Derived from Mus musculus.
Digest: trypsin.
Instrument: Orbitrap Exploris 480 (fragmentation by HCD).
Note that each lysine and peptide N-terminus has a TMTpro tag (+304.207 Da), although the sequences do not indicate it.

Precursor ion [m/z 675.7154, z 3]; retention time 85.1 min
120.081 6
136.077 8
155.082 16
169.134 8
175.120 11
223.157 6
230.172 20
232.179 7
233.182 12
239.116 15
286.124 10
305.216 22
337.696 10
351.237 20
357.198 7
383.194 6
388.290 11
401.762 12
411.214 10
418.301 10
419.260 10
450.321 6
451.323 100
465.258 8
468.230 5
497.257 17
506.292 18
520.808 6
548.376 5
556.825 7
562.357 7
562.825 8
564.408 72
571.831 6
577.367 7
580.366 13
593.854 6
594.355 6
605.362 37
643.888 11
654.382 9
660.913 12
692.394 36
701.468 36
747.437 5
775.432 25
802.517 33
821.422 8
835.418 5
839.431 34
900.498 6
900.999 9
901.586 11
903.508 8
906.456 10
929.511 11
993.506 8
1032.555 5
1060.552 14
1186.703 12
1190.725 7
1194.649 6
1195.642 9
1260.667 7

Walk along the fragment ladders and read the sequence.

From precursor m/z 675.7154 and charge 3+, the neutral mass comes to 2024.124 Da.

y series | from C-terminus | start H2O + H+ (19.018):
y1 451.323: +432.305 = K(+304.21)
y2 564.408: +113.085 = L/I
y3 701.468: +137.060 = H
y4 802.517: +101.049 = T
y5 901.586: +99.069 = V
y ion 1186.703: +285.117 = an unresolved gap
From the final y ion to the full peptide (MH+): 838.43 = an unresolved gap

b series read N-terminus first; origin at a proton (1.007):
b1 419.260: +418.253 = N with the terminal +304.21
b2 506.292: +87.032 = S
b3 605.362: +99.070 = V
b4 692.394: +87.032 = S
b5 839.431: +147.037 = M(+15.99)
b7 993.506: +154.075 = tentatively G + P, order unknown

Given the precursor mass, the b ion at 993.506 and the y ion at 901.586 break bonds that are 131.05 apart: M

Putting the steps together: NSVSM(+15.99){154.075}MVTHLK. This is not a full sequence. L = Leu or Ile.

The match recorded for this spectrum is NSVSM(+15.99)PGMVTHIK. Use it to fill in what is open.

The gap of 154.075 is PG, calculated 154.074.
Whole peptide: calculated 2024.104 Da, measured 2024.124.

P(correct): 99%
Peaks accounted for:
155.082: int. PG
239.116: int. TH
286.124: int. PGM
305.216: tag ion
351.237: y3(2+)
401.762: y4(2+)
419.260: b1
451.323: y1
506.292: b2
564.408: y2
577.367: a3
593.854: y8(2+)
594.355: y8(2+) iso1
605.362: b3
654.382: parent-CH4SO(3+)
692.394: b4
701.468: y3
775.432: b5-CH4SO
802.517: y4
821.422: b5-H2O
839.431: b5
901.586: y5
929.511: b7-CH4SO
993.506: b7
1060.552: b8-CH4SO
1186.703: y8
1260.667: b10-CH4SO